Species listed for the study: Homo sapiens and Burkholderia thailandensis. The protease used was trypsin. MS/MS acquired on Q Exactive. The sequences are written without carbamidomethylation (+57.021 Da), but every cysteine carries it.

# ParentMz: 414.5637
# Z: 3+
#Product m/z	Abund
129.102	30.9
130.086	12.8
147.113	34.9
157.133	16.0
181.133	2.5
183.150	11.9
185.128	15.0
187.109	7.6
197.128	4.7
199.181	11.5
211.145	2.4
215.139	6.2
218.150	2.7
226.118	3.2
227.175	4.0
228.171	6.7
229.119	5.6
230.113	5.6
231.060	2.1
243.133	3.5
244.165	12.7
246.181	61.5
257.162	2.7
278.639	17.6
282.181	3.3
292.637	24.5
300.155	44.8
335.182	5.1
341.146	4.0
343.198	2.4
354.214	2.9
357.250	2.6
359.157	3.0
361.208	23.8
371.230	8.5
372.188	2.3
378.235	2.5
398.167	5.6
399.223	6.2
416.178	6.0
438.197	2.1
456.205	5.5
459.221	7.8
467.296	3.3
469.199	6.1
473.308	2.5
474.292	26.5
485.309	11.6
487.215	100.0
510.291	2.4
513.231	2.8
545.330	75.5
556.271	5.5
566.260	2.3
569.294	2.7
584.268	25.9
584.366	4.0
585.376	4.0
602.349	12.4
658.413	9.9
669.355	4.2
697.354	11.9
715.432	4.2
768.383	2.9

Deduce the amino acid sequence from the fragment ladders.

The neutral mass of the precursor (m/z 414.5637, 3+) is 1240.669 Da.

y ions: C-terminus first, starting mass water plus a proton (19.018):
y1 147.113: +128.095 = K
y2 246.181: +99.068 = V
y3 361.208: +115.027 = D
y4 474.292: +113.084 = L/I
y5 545.330: +71.038 = A
y6 658.413: +113.083 = L/I
End of the y ladder to MH+: 583.26 = a gap, not read here

The b-ion series, read from the N-terminus, with a start of 1.007 (one proton):
b2 231.060: +230.053 = tentatively D + D
b3 359.157: +128.097 = K
b4 416.178: +57.021 = G
b5 487.215: +71.037 = A
b6 584.268: +97.053 = P
b7 697.354: +113.086 = L/I
b8 768.383: +71.029 = A

Putting the steps together: {230.053}KGAPLALDVK. This is not a full sequence. Each L may be isoleucine.

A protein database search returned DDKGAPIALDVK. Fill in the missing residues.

230.053 = DD (calculated 230.054)
Whole peptide: calculated 1240.666 Da, measured 1240.669.

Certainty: 99%
Peak labels: 147.113 y1, 246.181 y2, 361.208 y3, 474.292 y4, 545.330 y5, 658.413 y6, 378.235 y7(2+), 231.060 b2, 359.157 b3, 416.178 b4, 487.215 b5, 584.268 b6, 292.637 b6(2+), 697.354 b7, 768.383 b8, 129.102 y1-H2O, 130.086 y1-NH3, 228.171 y2-H2O, 343.198 y3-H2O, 341.146 b3-H2O, 398.167 b4-H2O, 469.199 b5-H2O, 566.260 b6-H2O, 459.221 a5, 556.271 a6, 669.355 a7, 157.133 IA-CO internal, 183.150 PI-CO internal, 185.128 IA internal, 211.145 PI internal, 226.118 GAP internal, 229.119 LD internal, 257.162 KGA internal, 282.181 API internal, 300.155 ALD internal, 354.214 KGAP internal, 372.188 DKGA internal, 399.223 ALDV internal, 510.291 PIALD internal